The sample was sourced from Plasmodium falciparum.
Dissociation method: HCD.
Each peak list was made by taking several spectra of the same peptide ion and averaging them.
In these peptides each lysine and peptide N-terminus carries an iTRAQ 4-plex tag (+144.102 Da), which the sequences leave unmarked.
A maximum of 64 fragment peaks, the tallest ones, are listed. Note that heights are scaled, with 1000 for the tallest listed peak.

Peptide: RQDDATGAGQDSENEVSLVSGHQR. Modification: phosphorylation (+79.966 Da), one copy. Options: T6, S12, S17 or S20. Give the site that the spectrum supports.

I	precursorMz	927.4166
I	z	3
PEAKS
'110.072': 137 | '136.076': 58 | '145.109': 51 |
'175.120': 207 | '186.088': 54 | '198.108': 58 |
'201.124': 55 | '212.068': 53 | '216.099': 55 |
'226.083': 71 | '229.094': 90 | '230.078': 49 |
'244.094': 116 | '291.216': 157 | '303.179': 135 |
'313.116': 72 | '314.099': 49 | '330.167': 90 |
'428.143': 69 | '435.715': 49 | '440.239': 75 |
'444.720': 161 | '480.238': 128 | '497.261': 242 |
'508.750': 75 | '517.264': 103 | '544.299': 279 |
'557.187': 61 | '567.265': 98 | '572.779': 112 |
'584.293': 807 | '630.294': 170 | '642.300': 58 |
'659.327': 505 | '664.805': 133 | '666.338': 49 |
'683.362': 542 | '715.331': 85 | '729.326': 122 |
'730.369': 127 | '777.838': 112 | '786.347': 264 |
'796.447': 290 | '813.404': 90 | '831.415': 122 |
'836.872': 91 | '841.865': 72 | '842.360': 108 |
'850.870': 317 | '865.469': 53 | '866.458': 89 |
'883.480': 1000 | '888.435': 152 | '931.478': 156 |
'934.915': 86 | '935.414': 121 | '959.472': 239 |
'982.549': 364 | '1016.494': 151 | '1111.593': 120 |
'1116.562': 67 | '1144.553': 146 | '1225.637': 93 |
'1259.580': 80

It is on S12, making the peptide RQDDATGAGQDS[Phospho]ENEVSLVSGHQR. What is seen for y8+ at 883.480, y9+ at 982.549 and y10+ at 1111.593 fits S12 and does not fit S17. It is S12, and not T6, that fits b7++ at 444.720, b11++ at 630.294 and b8+ at 959.472. The assignment to S12 agrees with y5+ at 584.293, y6+ at 683.362 and y8+ at 883.480, while the assignment to S20 does not.

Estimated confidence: 99%
Assigned peaks: 175.12 -> y1+; 303.18 -> y2+; 440.24 -> y3+; 497.26 -> y4+; 584.29 -> y5+; 683.36 -> y6+; 796.45 -> y7+; 883.48 -> y8+; 982.55 -> y9+; 1111.59 -> y10+; 1225.64 -> y11+; 544.30 -> b3+; 659.33 -> b4+; 330.17 -> b4++; 730.37 -> b5+; 831.42 -> b6+; 888.44 -> b7+; 444.72 -> b7++; 959.47 -> b8+; 480.24 -> b8++; 1016.49 -> b9+; 508.75 -> b9++; 1144.55 -> b10+; 572.78 -> b10++; 1259.58 -> b11+; 630.29 -> b11++; 567.27 -> y5-NH3+; 666.34 -> y6-NH3+; 865.47 -> y8-H2O+; 866.46 -> y8-NH3+; 642.30 -> b4-NH3+; 813.40 -> b6-H2O+; 435.72 -> b7-H2O++; 664.81 -> b12-H3PO4++; 729.33 -> b13-H3PO4++; 786.35 -> b14-H3PO4++; 850.87 -> b15-H3PO4++; 931.48 -> a8+; 1116.56 -> a10+; 186.09 -> int(GQ); 201.12 -> int(SL); 216.10 -> int(QD-CO); 244.09 -> int(QD); 110.07 -> Imm-H; 145.11 -> cleaved tag